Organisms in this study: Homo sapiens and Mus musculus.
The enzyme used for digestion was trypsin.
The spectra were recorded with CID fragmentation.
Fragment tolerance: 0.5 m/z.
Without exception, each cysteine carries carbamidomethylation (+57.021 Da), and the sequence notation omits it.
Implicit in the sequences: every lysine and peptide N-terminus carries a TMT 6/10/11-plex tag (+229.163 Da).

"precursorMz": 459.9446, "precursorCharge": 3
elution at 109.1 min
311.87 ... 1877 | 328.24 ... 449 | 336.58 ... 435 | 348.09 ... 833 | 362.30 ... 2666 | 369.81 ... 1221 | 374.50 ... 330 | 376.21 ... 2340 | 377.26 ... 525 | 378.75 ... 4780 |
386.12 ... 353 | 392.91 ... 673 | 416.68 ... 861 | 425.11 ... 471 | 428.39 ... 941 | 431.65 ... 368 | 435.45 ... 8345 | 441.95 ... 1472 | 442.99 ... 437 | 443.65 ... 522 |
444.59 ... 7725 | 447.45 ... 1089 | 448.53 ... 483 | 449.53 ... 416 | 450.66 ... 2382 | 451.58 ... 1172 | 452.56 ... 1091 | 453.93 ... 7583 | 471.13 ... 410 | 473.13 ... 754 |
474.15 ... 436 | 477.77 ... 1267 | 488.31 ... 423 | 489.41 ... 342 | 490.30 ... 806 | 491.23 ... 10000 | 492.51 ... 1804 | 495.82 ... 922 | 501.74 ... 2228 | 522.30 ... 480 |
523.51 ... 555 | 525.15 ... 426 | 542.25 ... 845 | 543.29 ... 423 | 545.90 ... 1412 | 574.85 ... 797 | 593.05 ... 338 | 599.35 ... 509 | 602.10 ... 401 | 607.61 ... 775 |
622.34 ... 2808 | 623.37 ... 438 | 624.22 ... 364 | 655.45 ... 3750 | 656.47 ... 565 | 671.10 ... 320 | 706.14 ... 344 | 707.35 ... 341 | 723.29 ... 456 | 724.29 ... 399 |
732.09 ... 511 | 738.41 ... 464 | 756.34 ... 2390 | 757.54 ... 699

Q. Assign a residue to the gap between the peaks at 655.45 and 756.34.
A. Peak-to-peak difference 100.89; matches threonine (T), residue mass 101.05.

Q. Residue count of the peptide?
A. Peptide length = 9 residues.

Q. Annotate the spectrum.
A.
y1+ +K	376.21
y2+ +D	491.23
y3+ +M	622.34
y3++	311.87
y4+ +T	723.29
y4++	362.30
b4+	542.25
b5+ +I	655.45
b6+ +T	756.34
b6++	378.75
b7++ +M	444.59
b8++ +D	501.74
b6-H2O++	369.81
b7-H2O++	435.45
y1+ isotope	377.26
y3+ isotope	623.37
b5+ isotope	656.47
b6+ isotope	757.54

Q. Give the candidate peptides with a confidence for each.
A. GLAAITMDK
How sure: 99%